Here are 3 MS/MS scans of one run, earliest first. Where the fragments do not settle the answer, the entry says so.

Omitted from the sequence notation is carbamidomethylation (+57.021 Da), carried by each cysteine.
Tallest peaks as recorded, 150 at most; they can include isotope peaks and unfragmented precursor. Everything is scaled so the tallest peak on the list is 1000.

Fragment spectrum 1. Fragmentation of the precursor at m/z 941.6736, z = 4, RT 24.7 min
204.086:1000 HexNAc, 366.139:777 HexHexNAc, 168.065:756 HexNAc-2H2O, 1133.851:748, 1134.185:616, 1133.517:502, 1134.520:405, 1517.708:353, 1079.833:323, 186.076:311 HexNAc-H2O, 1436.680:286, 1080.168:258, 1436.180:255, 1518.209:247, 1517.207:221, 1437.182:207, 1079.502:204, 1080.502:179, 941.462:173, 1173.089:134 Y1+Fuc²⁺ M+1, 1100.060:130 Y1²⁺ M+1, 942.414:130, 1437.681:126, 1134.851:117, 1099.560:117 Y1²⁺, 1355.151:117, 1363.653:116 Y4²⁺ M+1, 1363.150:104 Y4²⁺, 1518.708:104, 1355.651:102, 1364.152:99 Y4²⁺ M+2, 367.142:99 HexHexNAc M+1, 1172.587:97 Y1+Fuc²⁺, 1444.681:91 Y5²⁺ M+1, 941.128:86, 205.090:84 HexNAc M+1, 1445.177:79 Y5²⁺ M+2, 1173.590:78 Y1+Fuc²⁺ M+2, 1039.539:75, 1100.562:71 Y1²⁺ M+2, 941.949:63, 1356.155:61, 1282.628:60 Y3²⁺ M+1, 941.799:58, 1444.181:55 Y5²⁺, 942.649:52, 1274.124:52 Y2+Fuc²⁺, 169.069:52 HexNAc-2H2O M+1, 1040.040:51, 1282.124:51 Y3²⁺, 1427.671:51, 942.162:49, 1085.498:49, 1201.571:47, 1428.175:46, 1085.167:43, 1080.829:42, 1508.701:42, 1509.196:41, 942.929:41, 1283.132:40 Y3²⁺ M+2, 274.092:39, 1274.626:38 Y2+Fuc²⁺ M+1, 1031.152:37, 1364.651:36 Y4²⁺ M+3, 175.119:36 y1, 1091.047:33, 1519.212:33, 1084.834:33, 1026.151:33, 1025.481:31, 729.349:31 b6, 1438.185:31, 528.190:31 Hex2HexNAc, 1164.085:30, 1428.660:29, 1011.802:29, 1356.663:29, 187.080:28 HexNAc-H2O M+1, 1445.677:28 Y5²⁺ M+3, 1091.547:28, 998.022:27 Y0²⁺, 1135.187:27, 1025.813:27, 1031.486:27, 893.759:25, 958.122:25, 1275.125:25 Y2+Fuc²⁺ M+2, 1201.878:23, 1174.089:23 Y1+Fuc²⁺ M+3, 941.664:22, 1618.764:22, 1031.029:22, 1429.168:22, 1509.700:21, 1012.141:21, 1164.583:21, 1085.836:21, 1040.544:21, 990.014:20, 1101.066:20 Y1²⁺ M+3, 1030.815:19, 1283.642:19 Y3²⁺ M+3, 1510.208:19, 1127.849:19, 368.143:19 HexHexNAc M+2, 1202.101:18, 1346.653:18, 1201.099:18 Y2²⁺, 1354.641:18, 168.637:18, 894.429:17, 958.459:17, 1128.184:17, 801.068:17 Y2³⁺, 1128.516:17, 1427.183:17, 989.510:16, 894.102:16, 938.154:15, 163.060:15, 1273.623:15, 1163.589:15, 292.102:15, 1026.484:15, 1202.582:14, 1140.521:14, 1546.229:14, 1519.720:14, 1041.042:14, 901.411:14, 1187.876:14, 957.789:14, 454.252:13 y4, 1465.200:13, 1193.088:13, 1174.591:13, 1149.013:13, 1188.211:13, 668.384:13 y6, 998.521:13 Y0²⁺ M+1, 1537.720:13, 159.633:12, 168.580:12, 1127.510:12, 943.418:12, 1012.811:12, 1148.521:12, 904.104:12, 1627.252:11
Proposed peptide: QELSRDNATLQATLHAAR, glycosylated (about 1769 Da of glycan, composition uncertain)
Certainty: highly likely

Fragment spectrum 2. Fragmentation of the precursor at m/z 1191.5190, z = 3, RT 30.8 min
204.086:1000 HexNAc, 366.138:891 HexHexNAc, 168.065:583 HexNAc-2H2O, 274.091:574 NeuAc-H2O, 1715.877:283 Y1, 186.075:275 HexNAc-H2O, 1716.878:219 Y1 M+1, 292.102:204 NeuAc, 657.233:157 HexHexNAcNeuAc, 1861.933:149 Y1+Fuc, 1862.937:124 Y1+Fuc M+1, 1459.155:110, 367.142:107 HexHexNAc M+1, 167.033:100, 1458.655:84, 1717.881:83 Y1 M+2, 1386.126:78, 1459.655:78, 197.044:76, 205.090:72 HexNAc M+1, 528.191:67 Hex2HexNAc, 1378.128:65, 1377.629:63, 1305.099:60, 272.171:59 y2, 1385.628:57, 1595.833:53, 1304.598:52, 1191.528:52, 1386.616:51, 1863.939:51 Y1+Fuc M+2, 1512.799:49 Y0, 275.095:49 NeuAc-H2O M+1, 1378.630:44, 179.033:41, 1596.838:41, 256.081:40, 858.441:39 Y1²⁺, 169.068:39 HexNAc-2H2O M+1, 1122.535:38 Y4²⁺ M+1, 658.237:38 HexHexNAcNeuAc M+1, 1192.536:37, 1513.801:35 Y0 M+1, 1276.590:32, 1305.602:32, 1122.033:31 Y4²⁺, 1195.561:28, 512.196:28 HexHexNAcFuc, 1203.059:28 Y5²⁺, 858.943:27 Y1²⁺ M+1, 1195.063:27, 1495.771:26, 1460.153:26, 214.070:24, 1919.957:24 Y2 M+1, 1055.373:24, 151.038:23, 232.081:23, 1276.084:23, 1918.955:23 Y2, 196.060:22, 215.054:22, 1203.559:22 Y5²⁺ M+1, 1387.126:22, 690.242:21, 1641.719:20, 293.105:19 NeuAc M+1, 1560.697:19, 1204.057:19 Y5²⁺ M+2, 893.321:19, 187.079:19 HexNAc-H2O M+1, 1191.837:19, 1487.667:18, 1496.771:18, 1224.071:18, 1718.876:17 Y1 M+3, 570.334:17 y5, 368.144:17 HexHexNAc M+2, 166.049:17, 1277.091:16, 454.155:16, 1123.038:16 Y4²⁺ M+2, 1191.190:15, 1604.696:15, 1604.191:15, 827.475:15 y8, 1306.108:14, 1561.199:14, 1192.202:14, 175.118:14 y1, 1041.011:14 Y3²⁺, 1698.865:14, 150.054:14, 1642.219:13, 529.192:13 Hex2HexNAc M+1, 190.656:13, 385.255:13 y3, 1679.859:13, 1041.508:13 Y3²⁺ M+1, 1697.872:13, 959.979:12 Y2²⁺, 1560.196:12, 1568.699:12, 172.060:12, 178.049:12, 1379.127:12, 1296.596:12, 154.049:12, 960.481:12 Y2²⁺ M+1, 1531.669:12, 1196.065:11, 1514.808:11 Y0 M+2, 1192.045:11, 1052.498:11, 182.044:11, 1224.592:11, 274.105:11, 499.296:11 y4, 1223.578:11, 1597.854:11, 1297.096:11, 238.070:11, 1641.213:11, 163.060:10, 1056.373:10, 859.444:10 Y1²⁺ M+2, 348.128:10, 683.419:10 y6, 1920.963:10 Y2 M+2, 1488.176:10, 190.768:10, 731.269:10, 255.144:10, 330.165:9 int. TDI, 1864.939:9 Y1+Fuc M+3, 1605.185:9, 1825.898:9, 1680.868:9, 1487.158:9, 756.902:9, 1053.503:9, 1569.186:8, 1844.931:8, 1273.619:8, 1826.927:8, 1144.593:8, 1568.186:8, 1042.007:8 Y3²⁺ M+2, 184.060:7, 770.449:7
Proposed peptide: ITDIEN(+2059.73)GSLANIPR
Certainty: highly likely
Modifications: an N-glycan of composition HexNAc4Hex5Fuc1NeuAc1 on N6; Formula: C143H238N24O80; Calculated monoisotopic mass: 3571.5293 Da; Backbone bonds with an ion: 7 of 13; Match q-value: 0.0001; Stretches of unproven order: I1-N6, G7-S8

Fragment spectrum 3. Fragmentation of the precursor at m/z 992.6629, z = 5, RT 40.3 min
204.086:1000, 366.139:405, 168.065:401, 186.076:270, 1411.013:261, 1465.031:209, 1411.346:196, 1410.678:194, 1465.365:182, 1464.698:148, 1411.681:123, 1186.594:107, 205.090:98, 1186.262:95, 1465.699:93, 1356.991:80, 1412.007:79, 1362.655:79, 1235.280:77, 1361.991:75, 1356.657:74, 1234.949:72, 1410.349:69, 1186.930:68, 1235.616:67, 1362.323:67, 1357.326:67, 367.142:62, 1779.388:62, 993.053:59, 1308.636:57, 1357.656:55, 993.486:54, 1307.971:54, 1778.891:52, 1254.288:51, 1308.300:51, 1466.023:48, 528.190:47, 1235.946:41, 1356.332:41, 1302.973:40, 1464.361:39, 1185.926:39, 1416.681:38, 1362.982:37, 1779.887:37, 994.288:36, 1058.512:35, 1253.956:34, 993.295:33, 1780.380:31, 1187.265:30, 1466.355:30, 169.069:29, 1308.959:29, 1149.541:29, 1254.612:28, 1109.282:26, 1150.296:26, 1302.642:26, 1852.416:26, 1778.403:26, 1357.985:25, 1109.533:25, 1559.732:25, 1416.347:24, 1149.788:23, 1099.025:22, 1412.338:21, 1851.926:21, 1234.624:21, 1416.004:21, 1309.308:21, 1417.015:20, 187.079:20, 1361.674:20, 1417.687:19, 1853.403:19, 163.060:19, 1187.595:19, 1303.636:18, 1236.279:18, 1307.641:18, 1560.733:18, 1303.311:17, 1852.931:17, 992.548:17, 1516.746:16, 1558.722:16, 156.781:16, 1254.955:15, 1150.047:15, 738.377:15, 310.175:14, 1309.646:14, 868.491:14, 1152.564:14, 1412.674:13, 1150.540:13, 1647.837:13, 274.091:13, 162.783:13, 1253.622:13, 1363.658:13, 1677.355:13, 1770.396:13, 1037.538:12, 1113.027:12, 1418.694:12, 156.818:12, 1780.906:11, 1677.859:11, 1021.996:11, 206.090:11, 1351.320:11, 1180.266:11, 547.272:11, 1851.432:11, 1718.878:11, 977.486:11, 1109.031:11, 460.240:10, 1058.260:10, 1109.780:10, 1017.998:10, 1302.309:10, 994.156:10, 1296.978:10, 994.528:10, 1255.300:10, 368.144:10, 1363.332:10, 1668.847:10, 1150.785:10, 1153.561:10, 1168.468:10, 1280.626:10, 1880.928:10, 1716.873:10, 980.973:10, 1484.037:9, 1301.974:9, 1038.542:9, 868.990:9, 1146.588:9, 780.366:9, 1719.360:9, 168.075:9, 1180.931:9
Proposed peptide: no peptide assigned

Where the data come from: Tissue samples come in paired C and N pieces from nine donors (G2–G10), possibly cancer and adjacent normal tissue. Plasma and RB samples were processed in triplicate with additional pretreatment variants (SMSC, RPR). The enzyme used for digestion was trypsin. Fragmentation by HCD.